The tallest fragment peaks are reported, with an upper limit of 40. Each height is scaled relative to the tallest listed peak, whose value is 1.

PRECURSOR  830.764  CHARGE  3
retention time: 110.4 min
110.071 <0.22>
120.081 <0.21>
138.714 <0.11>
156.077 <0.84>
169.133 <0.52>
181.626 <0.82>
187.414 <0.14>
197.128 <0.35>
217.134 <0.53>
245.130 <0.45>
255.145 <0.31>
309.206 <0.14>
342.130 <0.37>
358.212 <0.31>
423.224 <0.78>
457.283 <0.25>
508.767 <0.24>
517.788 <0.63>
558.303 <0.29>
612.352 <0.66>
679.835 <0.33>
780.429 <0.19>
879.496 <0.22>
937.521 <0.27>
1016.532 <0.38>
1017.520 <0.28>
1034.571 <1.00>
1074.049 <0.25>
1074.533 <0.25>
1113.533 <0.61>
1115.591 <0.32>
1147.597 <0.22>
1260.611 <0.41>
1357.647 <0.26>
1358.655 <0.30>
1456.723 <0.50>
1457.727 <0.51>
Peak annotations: 1034.571: y9, 156.077: y1, 423.224: internal DPPL, 612.352: y5, 517.788: y9++, 217.134: internal PF-CO, 169.133: a2, 1457.727: b13 isotope, 1456.723: b13, 245.130: internal PF, 342.130: internal PED, 197.128: b2, 1115.591: b10, 358.212: internal PFL, 255.145: y2, 558.303: b10++, 937.521: y8, 1074.049: y19++, 457.283: internal PFLV, 110.071: Imm-H, 1147.597: y20++, 120.081: Imm-F
Best hit: VPFSAFRPVNPEDPPLDPFLVH, leaning / VPFSAFRPNVPEDPPLDPFLVH, doubtful
Two adjacent residues could be the other way round.
Observed mass: 2489.270 Da

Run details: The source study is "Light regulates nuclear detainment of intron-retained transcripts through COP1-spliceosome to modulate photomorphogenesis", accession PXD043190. Sample from Arabidopsis thaliana. Sample details: genotype: DCS3 overexpression (HA tag); treatment: immunoprecipitation bait DCS3 (HA tag). Enzyme: trypsin. Acquisition: HCD on Orbitrap Fusion.